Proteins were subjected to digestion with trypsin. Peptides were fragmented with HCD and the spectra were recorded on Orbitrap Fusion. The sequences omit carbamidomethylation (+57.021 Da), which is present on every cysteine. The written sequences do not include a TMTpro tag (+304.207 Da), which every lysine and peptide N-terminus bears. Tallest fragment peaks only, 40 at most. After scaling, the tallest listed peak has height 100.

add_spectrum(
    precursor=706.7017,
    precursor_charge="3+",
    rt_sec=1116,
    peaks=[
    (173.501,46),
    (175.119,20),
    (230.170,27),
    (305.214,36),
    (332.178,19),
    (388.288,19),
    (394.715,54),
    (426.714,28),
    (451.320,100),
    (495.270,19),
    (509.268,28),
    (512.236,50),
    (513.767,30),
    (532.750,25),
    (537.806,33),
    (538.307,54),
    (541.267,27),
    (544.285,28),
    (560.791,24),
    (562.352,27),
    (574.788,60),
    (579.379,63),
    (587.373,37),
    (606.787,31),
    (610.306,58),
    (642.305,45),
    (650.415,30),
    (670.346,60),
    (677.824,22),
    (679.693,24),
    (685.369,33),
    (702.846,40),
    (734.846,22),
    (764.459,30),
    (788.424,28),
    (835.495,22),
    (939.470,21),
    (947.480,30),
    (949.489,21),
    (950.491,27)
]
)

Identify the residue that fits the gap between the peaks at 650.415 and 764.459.
The step is 114.044; asparagine (N) has residue mass 114.043 and matches it.

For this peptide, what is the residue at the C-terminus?
Lysine, K.

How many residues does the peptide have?
The peptide is 13 residues long.

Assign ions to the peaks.
y1 451.320
y2 579.379
y3 650.415
y4 764.459
y5 835.495
b4++ 426.714
b6++ 541.267
b7++ 606.787
b8++ 642.305
b9++ 677.824
b10++ 734.846
b4-CH4SO 788.424
b6-NH3++ 532.750
p-CH4SO+++ 685.369
cleaved tag 305.214

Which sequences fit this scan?
REM[+15.9949]DQTMAANAQK, secure, 99%

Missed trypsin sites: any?
Missed cleavages: 1; C-terminal to R1.

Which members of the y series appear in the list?
y1, y2, y3, y4 and y5.

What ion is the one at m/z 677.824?
That's b9++ at m/z 677.824, in other words the first 9 residues (REMDQTMAA), charge 2+.